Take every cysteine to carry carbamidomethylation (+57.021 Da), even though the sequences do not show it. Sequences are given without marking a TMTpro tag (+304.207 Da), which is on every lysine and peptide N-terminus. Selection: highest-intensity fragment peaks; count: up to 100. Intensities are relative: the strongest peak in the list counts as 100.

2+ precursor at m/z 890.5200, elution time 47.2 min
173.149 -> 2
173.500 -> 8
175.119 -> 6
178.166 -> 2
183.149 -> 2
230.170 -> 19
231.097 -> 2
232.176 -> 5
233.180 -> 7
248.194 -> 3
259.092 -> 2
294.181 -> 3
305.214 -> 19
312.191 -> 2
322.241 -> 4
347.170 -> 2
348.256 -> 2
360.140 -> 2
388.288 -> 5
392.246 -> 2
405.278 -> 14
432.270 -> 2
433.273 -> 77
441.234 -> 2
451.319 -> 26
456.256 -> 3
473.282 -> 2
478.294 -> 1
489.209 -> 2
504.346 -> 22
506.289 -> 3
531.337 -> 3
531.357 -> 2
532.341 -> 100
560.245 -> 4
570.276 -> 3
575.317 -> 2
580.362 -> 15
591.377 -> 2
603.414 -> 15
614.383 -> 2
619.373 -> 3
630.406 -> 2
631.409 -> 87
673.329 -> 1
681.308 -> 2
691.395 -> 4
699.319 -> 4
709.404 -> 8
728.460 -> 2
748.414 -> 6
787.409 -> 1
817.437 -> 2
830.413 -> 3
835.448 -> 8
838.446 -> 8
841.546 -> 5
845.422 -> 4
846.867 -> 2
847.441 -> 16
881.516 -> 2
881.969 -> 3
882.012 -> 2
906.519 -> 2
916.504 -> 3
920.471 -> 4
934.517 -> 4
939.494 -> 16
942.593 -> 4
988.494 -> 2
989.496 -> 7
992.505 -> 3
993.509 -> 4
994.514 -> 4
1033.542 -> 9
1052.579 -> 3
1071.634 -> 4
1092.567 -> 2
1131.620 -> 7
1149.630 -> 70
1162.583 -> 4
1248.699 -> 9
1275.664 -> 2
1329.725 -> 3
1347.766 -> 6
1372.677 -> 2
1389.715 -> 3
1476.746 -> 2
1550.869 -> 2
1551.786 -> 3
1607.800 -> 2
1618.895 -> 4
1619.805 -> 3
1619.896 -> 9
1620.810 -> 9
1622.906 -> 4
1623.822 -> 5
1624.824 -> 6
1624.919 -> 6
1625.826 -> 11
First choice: QVVPLTEEEK
Probability correct: 0.99
Precursor error: -1.2 ppm; Share of listed intensity explained: 67%; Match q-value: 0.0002; Order taken from the database: none
Explained peaks:
451.319 → y(1)
580.362 → y(2)
709.404 → y(3)
838.446 → y(4)
939.494 → y(5)
1052.579 → y(6)
1149.630 → y(7)
575.317 → y(7)²⁺
1248.699 → y(8)
1347.766 → y(9)
433.273 → b(1)
532.341 → b(2)
631.409 → b(3)
728.460 → b(4)
841.546 → b(5)
942.593 → b(6)
1071.634 → b(7)
1329.725 → b(9)
691.395 → y(3)-H2O
1131.620 → y(7)-H2O
614.383 → b(3)-NH3
405.278 → a(1)
504.346 → a(2)
603.414 → a(3)
881.516 → precursor-H2O²⁺
882.012 → precursor-NH3²⁺
231.097 → TE internal
259.092 → EE internal
294.181 → PLT-H2O internal
312.191 → PLT internal
360.140 → TEE internal
441.234 → PLTE internal
570.276 → PLTEE internal
699.319 → PLTEEE internal
305.214 → whole tag

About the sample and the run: This sample is of Rattus norvegicus origin. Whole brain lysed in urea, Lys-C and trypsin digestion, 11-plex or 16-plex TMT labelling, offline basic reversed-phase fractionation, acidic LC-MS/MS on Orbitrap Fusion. Experimental condition: material: whole brain. Digestion enzyme: trypsin. Mass spectrometer: Orbitrap Fusion. Fragmentation method: HCD.